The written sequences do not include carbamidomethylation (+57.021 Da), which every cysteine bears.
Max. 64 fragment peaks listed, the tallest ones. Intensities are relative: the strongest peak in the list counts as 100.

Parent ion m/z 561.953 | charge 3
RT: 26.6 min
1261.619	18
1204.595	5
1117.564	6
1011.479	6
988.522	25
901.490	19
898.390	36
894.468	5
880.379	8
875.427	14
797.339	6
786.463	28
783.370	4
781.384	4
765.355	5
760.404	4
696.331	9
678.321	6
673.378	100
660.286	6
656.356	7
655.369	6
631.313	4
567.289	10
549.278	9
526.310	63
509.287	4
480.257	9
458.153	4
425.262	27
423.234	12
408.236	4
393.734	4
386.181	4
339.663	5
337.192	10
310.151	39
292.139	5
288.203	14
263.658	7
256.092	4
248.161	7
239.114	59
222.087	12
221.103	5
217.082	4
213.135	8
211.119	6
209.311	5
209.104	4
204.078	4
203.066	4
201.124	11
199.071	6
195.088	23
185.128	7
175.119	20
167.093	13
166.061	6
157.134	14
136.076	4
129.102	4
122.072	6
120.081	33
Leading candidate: THALGSESDIFTHLR (99%)
PTMs: none | Bond coverage: 13 of 14 | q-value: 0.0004 | Neutral mass: 1682.837 Da | Order taken from the database: T1-H2
Peak labels:
* 120.08 = immonium F
* 157.13 = internal AL-28
* 175.12 = y1
* 185.13 = internal AL
* 199.07 = internal SE-18
* 203.07 = internal SD
* 209.10 = internal HA
* 211.12 = a2
* 213.14 = y3(2+)
* 217.08 = internal SE
* 221.10 = b2-18
* 239.11 = b2
* 263.66 = y4(2+)
* 288.20 = y2
* 292.14 = b3-18
* 310.15 = b3
* 337.19 = y5(2+)
* 339.66 = b7-18(2+)
* 386.18 = internal FTH
* 393.73 = y6(2+)
* 408.24 = y3-17
* 423.23 = b4
* 425.26 = y3
* 480.26 = b5
* 509.29 = y4-17
* 526.31 = y4
* 549.28 = b6-18
* 567.29 = b6
* 631.31 = y11(2+)
* 655.37 = y5-18
* 656.36 = y5-17
* 673.38 = y5
* 678.32 = b7-18
* 696.33 = b7
* 765.36 = b8-18
* 783.37 = b8
* 786.46 = y6
* 880.38 = b9-18
* 898.39 = b9
* 901.49 = y7
* 988.52 = y8
* 1011.48 = b10
* 1117.56 = y9
* 1204.60 = y10
* 1261.62 = y11

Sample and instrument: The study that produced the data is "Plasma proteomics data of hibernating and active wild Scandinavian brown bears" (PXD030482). Organism: Ursus arctos arctos. Sample conditions: material: blood plasma (EDTA); extract: 50K MWCO filter permeate. Enzyme used for proteolysis: trypsin. Acquisition: HCD on Q Exactive HF.